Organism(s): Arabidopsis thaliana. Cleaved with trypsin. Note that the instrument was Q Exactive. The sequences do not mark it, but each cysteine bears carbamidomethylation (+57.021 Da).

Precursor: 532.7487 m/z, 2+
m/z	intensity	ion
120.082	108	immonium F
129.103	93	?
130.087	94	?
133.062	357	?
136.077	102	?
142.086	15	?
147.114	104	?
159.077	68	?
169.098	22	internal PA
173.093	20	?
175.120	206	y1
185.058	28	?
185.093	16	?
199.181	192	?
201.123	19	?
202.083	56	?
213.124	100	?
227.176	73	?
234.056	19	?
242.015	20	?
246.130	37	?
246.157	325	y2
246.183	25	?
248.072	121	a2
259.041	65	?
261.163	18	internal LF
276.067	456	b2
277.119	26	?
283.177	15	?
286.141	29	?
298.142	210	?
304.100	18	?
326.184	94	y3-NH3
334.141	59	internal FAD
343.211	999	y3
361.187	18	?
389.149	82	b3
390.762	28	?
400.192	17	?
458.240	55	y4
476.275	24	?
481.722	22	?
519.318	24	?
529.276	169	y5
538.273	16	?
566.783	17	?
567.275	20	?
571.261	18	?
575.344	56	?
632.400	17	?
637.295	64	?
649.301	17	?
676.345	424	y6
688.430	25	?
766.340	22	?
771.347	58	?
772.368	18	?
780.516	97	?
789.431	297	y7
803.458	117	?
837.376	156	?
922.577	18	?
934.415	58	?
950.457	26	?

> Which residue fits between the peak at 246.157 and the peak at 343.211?
Gap 97.054: proline (P), residue mass 97.053.

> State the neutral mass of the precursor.
1063.483 Da, found by subtracting 1.00728 from the m/z and multiplying the difference by 2.

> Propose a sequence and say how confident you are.
DCLFADPAR, probability 0.99

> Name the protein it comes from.
Probable galactinol--sucrose galactosyltransferase 2 (RFS2, Q94A08), residues 540 to 548; number of other genes with the same peptide: 10.

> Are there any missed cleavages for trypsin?
It has none.

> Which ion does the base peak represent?
m/z 343.211 is identified as y3, representing the last 3 residues (PAR), charge 1+.

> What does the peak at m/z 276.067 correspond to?
The ion b2 gives the peak at m/z 276.067; it corresponds to the first 2 residues (DC), charge 1+.